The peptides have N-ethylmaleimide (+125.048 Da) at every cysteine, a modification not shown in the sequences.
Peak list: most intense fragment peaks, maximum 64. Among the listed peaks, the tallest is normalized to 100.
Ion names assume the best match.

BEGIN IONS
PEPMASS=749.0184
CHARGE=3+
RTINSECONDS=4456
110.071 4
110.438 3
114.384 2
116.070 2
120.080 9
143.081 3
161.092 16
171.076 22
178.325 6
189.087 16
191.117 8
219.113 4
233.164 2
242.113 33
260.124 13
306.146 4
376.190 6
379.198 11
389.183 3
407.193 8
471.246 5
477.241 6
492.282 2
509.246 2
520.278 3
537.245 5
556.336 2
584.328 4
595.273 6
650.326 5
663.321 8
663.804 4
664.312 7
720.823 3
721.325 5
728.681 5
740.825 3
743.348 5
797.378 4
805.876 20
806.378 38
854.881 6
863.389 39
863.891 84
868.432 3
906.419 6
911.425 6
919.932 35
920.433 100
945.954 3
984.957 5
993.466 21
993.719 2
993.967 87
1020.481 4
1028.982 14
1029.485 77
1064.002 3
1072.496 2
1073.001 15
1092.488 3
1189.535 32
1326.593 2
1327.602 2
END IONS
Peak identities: {"imm(H)": 110.071, "imm(F)": 120.080, "a2": 161.092, "b2-H2O": 171.076, "b2": 189.087, "int. AF-CO": 191.117, "int. AF": 219.113, "b3-H2O": 242.113, "b3": 260.124, "int. SAF": 306.146, "y3": 376.190, "a4": 379.198, "b4-H2O": 389.183, "b4": 407.193, "y4": 477.241, "a5": 492.282, "b5": 520.278, "y10^2+": 595.273, "y5": 663.321, "y11^2+": 663.804, "y12^2+": 720.823, "y13-NH3^2+": 740.825, "parent-NH3^3+": 743.348, "y14^2+": 805.876, "y14^2+ 13C": 806.378, "y15-NH3^2+": 854.881, "y15^2+": 863.389, "y7": 906.419, "y16-NH3^2+": 911.425, "y16^2+": 919.932, "y17-NH3^2+": 984.957, "y17^2+": 993.466, "y18^2+": 1028.982, "y19^2+": 1072.496, "y9": 1092.488, "y10": 1189.535, "y11": 1326.593, "y11 13C": 1327.602}
Assignment: TSAFLDLGNHPGEGWWTSNR
Probability: 99%
Mods: none; Molecular formula: C100H141N29O31; Precursor error: -0.6 ppm; Matched intensity: 49%; Bonds covered: 14 of 19; Precursor neutral mass: 2244.033 Da; Order not shown by the fragments: L7-G8, G12-E13, G14-W15, S18-R20

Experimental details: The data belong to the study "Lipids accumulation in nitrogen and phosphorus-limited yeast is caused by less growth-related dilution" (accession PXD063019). The study's record names Yarrowia lipolytica and Rhodotorula toruloides. Sample details: strain: IFO0880; material: cells; method: label-free data-dependent acquisition, Orbitrap Fusion Lumos. Enzyme: trypsin. Precursors were fragmented using HCD.